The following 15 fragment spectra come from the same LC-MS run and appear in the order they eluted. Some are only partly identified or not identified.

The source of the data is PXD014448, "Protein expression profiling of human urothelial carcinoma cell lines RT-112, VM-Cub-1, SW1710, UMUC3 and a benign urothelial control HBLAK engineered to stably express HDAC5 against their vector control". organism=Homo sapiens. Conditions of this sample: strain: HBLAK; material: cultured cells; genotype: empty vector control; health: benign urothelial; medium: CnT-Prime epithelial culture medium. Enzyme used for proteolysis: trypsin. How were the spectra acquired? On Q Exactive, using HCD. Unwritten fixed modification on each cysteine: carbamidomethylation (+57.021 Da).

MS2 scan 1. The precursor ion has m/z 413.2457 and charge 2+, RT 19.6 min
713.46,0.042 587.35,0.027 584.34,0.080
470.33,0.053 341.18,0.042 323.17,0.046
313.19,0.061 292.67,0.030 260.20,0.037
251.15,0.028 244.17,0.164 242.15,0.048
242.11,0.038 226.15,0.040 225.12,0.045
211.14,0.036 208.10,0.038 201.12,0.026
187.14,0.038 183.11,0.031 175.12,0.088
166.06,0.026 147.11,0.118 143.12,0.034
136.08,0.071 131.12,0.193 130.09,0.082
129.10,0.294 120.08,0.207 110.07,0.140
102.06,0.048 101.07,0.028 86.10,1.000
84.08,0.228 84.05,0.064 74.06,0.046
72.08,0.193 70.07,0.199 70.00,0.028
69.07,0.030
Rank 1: LQPGSVPK (90%)
Monoisotopic mass: 824.4756 Da
Mass error: +1.5 ppm
Explained intensity: 66%
Bond coverage: 3 of 7
Protein's organism: Homo sapiens
Neutral mass: 824.477 Da
Ion assignments: immonium L/I at 86.10, y1-H2O at 129.10, immonium K-NH3 at 84.08, immonium P at 70.07, immonium V at 72.08, y2 at 244.17, y1 at 147.11, y1-NH3 at 130.09, y6 at 584.34, immonium Q-NH3 at 84.05, b2 at 242.15, b2-NH3 at 225.12, int(PGSV) at 341.18, y2-H2O at 226.15, int(PGS) at 242.11, y6²⁺ at 292.67, immonium Q at 101.07

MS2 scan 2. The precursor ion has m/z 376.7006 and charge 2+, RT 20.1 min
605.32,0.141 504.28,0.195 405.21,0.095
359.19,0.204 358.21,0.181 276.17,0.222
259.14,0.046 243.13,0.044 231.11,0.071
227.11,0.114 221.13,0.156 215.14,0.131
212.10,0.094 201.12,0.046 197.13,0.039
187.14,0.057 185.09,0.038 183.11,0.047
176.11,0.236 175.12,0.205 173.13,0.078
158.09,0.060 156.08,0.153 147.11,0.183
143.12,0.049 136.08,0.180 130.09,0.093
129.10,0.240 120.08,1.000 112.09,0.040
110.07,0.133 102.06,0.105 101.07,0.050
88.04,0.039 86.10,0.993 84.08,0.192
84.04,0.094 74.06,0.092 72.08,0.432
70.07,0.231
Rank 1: LESPVAH (90%)
Monoisotopic mass: 751.3865 Da
Mass error: +0.3 ppm
Explained intensity: 36%
Bond coverage: 3 of 6
Protein's organism: Homo sapiens
Neutral mass: 751.387 Da
Ion assignments: immonium L/I at 86.10, immonium V at 72.08, immonium P at 70.07, y1 at 156.08, immonium H at 110.07, a2 at 215.14, y2 at 227.11, immonium E at 102.06, immonium E-H2O at 84.04, b2 at 243.13

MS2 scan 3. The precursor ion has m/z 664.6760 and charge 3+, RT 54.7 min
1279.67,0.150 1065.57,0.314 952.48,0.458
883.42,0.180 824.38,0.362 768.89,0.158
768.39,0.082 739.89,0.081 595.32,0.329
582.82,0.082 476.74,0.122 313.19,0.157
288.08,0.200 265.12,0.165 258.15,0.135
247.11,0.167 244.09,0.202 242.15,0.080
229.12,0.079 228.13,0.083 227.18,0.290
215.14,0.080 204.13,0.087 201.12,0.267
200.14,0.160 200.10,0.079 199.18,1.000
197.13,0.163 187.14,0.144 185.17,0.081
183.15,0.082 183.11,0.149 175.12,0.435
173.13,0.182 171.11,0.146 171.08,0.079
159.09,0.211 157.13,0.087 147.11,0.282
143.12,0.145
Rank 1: LLDDGAGADVIKNDGIYSR (99%)
Monoisotopic mass: 1990.9960 Da
Mass error: +5.1 ppm
Explained intensity: 65%
Bond coverage: 10 of 18
Protein's organism: Homo sapiens
Neutral mass: 1991.006 Da
Ion assignments: a2 at 199.18, y8 at 952.48, y1 at 175.12, y7 at 824.38, y5 at 595.32, y9 at 1065.57, b2 at 227.18, int(LD-CO) at 201.12, int(DGA) at 244.09, int(DDG) at 288.08, y17²⁺ at 883.42, y11 at 1279.67, int(GI) at 171.11, int(GI-CO) at 143.12, y8²⁺ at 476.74, y10²⁺ at 582.82, y15²⁺ at 768.39, y14²⁺ at 739.89, int(AGA) at 200.10, int(LD) at 229.12

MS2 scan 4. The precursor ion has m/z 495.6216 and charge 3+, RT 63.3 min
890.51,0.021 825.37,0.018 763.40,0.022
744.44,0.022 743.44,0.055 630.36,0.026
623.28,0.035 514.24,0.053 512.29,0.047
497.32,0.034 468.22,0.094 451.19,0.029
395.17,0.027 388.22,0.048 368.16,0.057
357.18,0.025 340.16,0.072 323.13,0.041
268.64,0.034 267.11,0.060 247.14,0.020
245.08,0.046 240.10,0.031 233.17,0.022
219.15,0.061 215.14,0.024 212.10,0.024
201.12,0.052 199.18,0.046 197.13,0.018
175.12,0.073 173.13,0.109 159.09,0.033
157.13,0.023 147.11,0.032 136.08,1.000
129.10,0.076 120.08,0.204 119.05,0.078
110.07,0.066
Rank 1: NRNELAETLALLK (60%)
Neutral mass: 1483.843 Da
Ion assignments: y1-H2O at 129.10, b4 at 514.24, y1 at 147.11

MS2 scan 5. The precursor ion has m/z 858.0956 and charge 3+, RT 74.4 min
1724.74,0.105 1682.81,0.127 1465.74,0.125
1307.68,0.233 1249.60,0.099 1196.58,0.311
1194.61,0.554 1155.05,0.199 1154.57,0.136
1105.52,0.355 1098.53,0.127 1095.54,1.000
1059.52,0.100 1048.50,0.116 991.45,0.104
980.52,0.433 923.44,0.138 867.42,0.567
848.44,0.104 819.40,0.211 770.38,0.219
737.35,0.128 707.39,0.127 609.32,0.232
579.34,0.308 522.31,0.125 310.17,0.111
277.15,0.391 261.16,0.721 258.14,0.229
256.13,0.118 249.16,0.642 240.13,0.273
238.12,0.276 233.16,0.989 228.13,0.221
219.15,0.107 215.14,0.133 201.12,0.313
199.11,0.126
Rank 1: VTGPTATVYGCGTLVDLCQGPHLR (99%)
Monoisotopic mass: 2571.2574 Da
Mass error: +2.9 ppm
Explained intensity: 48%
Bond coverage: 13 of 23
Protein's organism: Homo sapiens
Neutral mass: 2571.265 Da
Ion assignments: y9 at 1095.54, y7 at 867.42, y10 at 1194.61, y8 at 980.52, b2 at 201.12, y5 at 579.34, int(TGP-H2O) at 238.12, b3-H2O at 240.13, y11 at 1307.68, b3 at 258.14, y16²⁺ at 923.44, int(TL) at 215.14, y6 at 707.39, y15 at 1682.81, int(PT) at 199.11, y4 at 522.31, y13 at 1465.74, int(TGP) at 256.13

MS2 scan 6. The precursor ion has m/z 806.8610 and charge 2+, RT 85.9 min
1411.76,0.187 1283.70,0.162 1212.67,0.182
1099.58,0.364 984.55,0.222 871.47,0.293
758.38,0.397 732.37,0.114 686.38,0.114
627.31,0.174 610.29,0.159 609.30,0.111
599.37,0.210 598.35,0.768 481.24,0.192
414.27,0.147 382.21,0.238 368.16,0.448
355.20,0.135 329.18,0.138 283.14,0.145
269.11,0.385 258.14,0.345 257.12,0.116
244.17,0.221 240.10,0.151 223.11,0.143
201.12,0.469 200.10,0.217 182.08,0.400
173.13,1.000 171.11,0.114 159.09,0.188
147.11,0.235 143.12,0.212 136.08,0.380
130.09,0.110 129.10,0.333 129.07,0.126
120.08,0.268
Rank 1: QQQLEWDDSTLSY (90%)
Monoisotopic mass: 1611.7053 Da
Mass error: +1.3 ppm
Explained intensity: 26%
Bond coverage: 4 of 12
Protein's organism: Homo sapiens
Neutral mass: 1611.707 Da
Ion assignments: b3-NH3 at 368.16, y1 at 182.08, y2 at 269.11, immonium Y at 136.08, b4-NH3 at 481.24, immonium W at 159.09, b5 at 627.31, b5-NH3 at 610.29, b2-NH3 at 240.10, b2 at 257.12, b5-H2O at 609.30
Probable second peptide in the scan: TVGAALDILCPSGPIK (2+), giving y1 at 147.11, b2 at 201.12, b3 at 258.14, b4 at 329.18, y4 at 414.27, y6 at 598.35, y7 at 758.38, y8 at 871.47, y9 at 984.55, y10 at 1099.58, y11 at 1212.67, y12 at 1283.70, y14 at 1411.76

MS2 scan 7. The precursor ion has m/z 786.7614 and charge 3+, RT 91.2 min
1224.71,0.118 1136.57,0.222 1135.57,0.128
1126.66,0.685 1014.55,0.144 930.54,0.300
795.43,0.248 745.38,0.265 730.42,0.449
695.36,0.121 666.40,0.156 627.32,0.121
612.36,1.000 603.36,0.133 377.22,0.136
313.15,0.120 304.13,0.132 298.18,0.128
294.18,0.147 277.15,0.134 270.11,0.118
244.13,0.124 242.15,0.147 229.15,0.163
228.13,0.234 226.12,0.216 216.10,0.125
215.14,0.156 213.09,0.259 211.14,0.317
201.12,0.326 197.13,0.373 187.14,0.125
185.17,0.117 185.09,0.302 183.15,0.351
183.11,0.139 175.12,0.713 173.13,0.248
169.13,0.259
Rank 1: LPGTEPSLPDGAPPVTVQAATLAR (90%)
Monoisotopic mass: 2357.2591 Da
Mass error: +1.4 ppm
Explained intensity: 77%
Bond coverage: 7 of 23
Protein's organism: Homo sapiens
Neutral mass: 2357.262 Da
Ion assignments: y12²⁺ at 612.36, y1 at 175.12, y11 at 1126.66, y7 at 730.42, int(PV) at 197.13, a2 at 183.15, int(SL) at 201.12, b2 at 211.14, int(PS) at 185.09, y9 at 930.54, int(PD) at 213.09, int(PV-CO) at 169.13, b8 at 795.43, int(SL-CO) at 173.13, int(VQ) at 228.13, int(GAP) at 226.12, int(TL) at 215.14, int(PPV) at 294.18, int(SL-H2O) at 183.11, y12-H2O²⁺ at 603.36, int(PSL) at 298.18, b12 at 1135.57, int(TL-CO) at 187.14, int(AAT) at 244.13, int(PDG) at 270.11

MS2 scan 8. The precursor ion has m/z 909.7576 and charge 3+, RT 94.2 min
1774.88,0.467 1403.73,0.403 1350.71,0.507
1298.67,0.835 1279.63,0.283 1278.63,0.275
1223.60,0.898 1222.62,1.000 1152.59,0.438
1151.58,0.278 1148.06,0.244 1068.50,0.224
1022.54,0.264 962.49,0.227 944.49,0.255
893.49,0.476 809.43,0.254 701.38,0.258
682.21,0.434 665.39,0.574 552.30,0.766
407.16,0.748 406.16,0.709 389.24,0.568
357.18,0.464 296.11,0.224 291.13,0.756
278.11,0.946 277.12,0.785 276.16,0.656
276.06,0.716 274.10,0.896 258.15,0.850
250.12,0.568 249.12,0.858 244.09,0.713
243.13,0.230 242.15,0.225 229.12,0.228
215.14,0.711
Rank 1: SADCYNEIYNFKAEEVELYLEK (99%)
Monoisotopic mass: 2726.2422 Da
Mass error: +3.2 ppm
Explained intensity: 41%
Bond coverage: 12 of 21
Protein's organism: Homo sapiens
Neutral mass: 2726.251 Da
Ion assignments: y10 at 1222.62, b3 at 274.10, y2-H2O at 258.15, y4 at 552.30, int(YNE) at 407.16, y2 at 276.16, y5 at 665.39, y3 at 389.24, y11 at 1350.71, y7 at 893.49, y14 at 1774.88, int(NEI) at 357.18, y9 at 1151.58, y8 at 1022.54, y15²⁺ at 944.49

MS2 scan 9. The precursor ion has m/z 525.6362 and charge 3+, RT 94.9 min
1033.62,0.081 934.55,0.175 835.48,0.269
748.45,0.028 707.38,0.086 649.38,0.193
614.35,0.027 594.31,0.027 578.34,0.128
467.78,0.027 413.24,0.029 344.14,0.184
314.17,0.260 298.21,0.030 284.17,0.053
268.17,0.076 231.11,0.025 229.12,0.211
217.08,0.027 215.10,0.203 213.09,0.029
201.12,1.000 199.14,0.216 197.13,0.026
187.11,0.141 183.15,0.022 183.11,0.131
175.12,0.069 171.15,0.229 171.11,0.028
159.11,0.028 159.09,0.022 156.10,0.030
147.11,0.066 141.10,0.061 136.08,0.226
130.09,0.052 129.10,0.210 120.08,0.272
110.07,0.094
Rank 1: DLDVVVVSVAGAFRK (99%)
Monoisotopic mass: 1573.8828 Da
Mass error: +2.5 ppm
Explained intensity: 80%
Bond coverage: 9 of 14
Protein's organism: Homo sapiens
Neutral mass: 1573.887 Da
Ion assignments: a2 at 201.12, immonium F at 120.08, y8 at 835.48, int(DVV) at 314.17, int(VV-CO) at 171.15, int(VV) at 199.14, b2 at 229.12, y1-H2O at 129.10, int(DV) at 215.10, y6 at 649.38, b3 at 344.14, y9 at 934.55, int(VS) at 187.11, y5 at 578.34, y10 at 1033.62, y1 at 147.11, y1-NH3 at 130.09, int(VVV) at 298.21, int(DVVV) at 413.24, int(VA) at 171.11, int(VS-CO) at 159.11, y7 at 748.45, y9²⁺ at 467.78

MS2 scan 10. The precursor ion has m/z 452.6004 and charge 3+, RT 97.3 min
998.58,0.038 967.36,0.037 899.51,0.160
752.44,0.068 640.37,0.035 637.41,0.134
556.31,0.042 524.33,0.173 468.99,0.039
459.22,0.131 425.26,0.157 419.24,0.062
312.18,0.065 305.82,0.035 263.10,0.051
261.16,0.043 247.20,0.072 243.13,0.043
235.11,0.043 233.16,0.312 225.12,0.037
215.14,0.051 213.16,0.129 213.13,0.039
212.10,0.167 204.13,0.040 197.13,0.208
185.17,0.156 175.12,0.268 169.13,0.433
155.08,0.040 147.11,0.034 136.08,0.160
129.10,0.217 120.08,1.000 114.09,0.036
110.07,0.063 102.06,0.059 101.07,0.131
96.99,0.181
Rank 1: FLPVFDIVIHR (99%)
Monoisotopic mass: 1354.7761 Da
Mass error: +2.4 ppm
Explained intensity: 71%
Bond coverage: 9 of 10
Protein's organism: Homo sapiens
Neutral mass: 1354.779 Da
Ion assignments: immonium F at 120.08, int(PV-CO) at 169.13, a2 at 233.16, y1 at 175.12, int(PV) at 197.13, y4 at 524.33, y7 at 899.51, y3 at 425.26, int(IV-CO) at 185.17, y5 at 637.41, int(PVFD) at 459.22, int(IV) at 213.16, y6 at 752.44, y2 at 312.18, immonium H at 110.07, int(FD) at 263.10, b2 at 261.16, int(FD-CO) at 235.11, y3²⁺ at 213.13, y8 at 998.58

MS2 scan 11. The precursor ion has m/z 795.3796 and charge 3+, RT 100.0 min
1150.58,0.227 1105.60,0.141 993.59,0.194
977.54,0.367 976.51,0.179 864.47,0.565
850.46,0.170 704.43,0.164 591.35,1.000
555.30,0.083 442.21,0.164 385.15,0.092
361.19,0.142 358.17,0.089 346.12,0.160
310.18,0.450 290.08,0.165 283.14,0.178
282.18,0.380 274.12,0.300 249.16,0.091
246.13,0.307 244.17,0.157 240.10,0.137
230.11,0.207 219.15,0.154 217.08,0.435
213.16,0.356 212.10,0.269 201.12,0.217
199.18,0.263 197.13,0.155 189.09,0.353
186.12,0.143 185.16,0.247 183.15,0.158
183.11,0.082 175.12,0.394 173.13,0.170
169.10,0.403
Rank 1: SEECLSGTWTQQICLPAIYK (90%)
Monoisotopic mass: 2383.1188 Da
Mass error: -0.8 ppm
Explained intensity: 43%
Bond coverage: 8 of 19
Protein's organism: Homo sapiens
Neutral mass: 2383.117 Da
Ion assignments: y5 at 591.35, y7 at 864.47, y2 at 310.18, b2 at 217.08, int(LPA) at 282.18, y8 at 977.54, a2 at 189.09, int(CLPA) at 442.21, y6 at 704.43, b3 at 346.12, y9 at 1105.60, int(TQQ) at 358.17

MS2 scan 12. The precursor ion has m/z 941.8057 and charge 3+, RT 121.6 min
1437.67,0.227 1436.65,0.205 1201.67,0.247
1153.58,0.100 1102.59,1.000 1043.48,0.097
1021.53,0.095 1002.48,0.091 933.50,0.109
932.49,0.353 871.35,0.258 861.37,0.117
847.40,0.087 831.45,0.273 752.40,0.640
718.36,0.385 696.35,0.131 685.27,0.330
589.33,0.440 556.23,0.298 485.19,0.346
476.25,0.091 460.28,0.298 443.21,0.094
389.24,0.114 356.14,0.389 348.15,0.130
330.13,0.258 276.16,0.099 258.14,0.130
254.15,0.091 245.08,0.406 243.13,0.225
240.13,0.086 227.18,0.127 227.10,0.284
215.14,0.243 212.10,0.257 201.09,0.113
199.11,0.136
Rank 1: YKEFAIPEEEAEWVGLTLEEAIEK (90%)
Monoisotopic mass: 2822.3902 Da
Mass error: +1.8 ppm
Explained intensity: 76%
Bond coverage: 11 of 23
Protein's organism: Homo sapiens
Neutral mass: 2822.395 Da
Ion assignments: y10 at 1102.59, b6 at 752.40, y5 at 589.33, int(PEE) at 356.14, y6 at 718.36, y8 at 932.49, int(PEEE) at 485.19, int(PEEEAE) at 685.27, y4 at 460.28, int(PEEEA) at 556.23, int(PE) at 227.10, y7 at 831.45, int(EEA) at 330.13, y11 at 1201.67, int(LT) at 215.14, int(LE) at 243.13, b12 at 1436.65, int(PE-CO) at 199.11, y2-H2O at 258.14, int(EFA) at 348.15, y3 at 389.24, int(EA) at 201.09, y2 at 276.16, int(LEEA) at 443.21, int(KEFA) at 476.25

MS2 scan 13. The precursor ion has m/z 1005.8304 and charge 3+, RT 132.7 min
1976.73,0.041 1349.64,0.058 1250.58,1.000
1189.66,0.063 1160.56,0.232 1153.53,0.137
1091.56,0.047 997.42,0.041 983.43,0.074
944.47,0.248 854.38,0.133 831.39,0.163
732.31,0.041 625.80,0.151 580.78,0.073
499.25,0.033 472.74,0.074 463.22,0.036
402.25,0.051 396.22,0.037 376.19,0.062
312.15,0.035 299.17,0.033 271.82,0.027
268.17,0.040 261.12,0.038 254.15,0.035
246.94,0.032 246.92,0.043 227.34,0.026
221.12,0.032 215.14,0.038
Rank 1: VPFTEEQLFSIFDIVPGLEYCEVQR (90%)
Monoisotopic mass: 3014.4736 Da
Mass error: -1.4 ppm
Explained intensity: 73%
Bond coverage: 7 of 24
Protein's organism: Homo sapiens
Neutral mass: 3014.469 Da
Ion assignments: y10 at 1250.58, b8 at 944.47, b10-H2O at 1160.56, b7 at 831.39, y10²⁺ at 625.80, y9 at 1153.53, y6 at 854.38, y7 at 983.43, int(IFD) at 376.19, y3 at 402.25, int(PGL) at 268.17, int(SIFD) at 463.22

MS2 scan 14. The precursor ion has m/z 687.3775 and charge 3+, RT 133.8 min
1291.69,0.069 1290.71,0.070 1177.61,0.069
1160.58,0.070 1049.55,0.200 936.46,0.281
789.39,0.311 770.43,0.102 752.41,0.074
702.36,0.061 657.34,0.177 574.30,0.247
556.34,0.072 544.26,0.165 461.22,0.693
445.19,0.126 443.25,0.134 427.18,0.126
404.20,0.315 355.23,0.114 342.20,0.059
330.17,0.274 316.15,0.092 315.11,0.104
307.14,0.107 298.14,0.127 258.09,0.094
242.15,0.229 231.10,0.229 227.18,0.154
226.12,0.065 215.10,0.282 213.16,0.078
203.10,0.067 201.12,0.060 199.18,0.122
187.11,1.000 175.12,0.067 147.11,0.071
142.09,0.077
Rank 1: DVTEVLILQLFSQIGPCK (99%)
Monoisotopic mass: 2059.1024 Da
Mass error: +4.0 ppm
Explained intensity: 92%
Bond coverage: 16 of 17
Protein's organism: Homo sapiens
Neutral mass: 2059.111 Da
Ion assignments: a2 at 187.11, y4 at 461.22, y3 at 404.20, y7 at 789.39, b2 at 215.10, y8 at 936.46, int(VTE) at 330.17, y5 at 574.30, int(LQ) at 242.15, int(TE) at 231.10, y9 at 1049.55, b6 at 657.34, b5 at 544.26, int(LI) at 227.18, b3-H2O at 298.14, b4 at 445.19, b4-H2O at 427.18, int(LI-CO) at 199.18, int(ILQ) at 355.23, y2 at 307.14, int(GPC) at 315.11, b7 at 770.43, int(PC) at 258.09, b3 at 316.15, int(VL) at 213.16, b7-H2O at 752.41, y1 at 147.11, y10-NH3 at 1160.58, y10 at 1177.61, int(TE-CO) at 203.10, y6 at 702.36, int(VT) at 201.12, int(EVL) at 342.20

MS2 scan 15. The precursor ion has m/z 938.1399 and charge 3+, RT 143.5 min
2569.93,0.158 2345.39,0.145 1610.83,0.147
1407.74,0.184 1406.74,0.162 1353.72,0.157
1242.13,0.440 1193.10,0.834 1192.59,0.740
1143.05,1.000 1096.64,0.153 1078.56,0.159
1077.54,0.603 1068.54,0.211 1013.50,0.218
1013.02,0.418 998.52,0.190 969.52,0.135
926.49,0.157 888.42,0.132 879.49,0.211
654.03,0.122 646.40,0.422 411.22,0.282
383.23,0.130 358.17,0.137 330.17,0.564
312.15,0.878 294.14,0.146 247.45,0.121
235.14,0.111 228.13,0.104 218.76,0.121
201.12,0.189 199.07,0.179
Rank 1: ESIVVMESSFQITEETQIDTTLRR (90%)
Monoisotopic mass: 2811.3960 Da
Mass error: +0.7 ppm
Explained intensity: 60%
Bond coverage: 7 of 23
Protein's organism: Homo sapiens
Neutral mass: 2811.398 Da
Ion assignments: y19²⁺ at 1143.05, b3-H2O at 312.15, y20²⁺ at 1192.59, y18²⁺ at 1077.54, b3 at 330.17, y21²⁺ at 1242.13, y5 at 646.40, y17²⁺ at 1013.02, b4-H2O at 411.22, y18-H2O²⁺ at 1068.54, int(SI) at 201.12, b2-H2O at 199.07, y16²⁺ at 969.52